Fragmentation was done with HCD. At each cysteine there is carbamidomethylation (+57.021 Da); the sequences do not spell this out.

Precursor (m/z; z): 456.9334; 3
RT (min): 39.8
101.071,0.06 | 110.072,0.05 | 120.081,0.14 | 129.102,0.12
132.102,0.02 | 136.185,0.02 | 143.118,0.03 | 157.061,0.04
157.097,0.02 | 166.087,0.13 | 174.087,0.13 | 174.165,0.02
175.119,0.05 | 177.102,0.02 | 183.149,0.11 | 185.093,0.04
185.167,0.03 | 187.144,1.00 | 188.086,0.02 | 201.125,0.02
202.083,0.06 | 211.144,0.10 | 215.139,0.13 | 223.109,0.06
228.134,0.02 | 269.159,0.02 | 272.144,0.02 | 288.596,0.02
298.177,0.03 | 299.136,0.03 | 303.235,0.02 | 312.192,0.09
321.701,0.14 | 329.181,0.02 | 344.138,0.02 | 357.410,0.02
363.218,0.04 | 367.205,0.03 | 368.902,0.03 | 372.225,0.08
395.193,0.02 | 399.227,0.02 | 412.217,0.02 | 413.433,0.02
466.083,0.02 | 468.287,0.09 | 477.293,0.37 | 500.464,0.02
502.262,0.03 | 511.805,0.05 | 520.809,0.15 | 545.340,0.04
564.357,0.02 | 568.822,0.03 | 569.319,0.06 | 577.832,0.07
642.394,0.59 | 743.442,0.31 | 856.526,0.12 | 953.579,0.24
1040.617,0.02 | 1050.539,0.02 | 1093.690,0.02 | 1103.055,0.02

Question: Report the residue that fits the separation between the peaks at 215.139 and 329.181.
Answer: Peak-to-peak difference 114.042; matches asparagine (N), residue mass 114.043.

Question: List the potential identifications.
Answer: TLNSPLTPEKIR (confidence 99%)

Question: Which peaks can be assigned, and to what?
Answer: 187.144 is a2, 642.394 is y5, 477.293 is y8++, 743.442 is y6, 953.579 is y8, 520.809 is y9++, 321.701 is y5++, 215.139 is b2, 174.087 is internal NS-CO, 856.526 is y7, 183.149 is internal PL-CO, 211.144 is internal PL, 312.192 is internal PLT, 468.287 is y8-H2O++, 372.225 is y6++, 577.832 is y10++, 202.083 is internal NS, 569.319 is y10-NH3++, 175.119 is y1, 511.805 is y9-H2O++, 545.340 is y4, 185.093 is internal SP, 363.218 is y6-H2O++, 568.822 is y10-H2O++, 299.136 is internal NSP, 298.177 is internal SPL, 228.134 is internal LN, 157.097 is internal SP-CO, 412.217 is internal LNSP, 329.181 is b3, 399.227 is internal SPLT, 1040.617 is y9

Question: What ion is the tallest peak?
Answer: The peak at m/z 187.144 comes from a2, that is, the first 2 residues (TL), charge 1+, minus CO.

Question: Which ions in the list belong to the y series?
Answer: y1, y4, y5, y6, y7, y8, y9 and y10.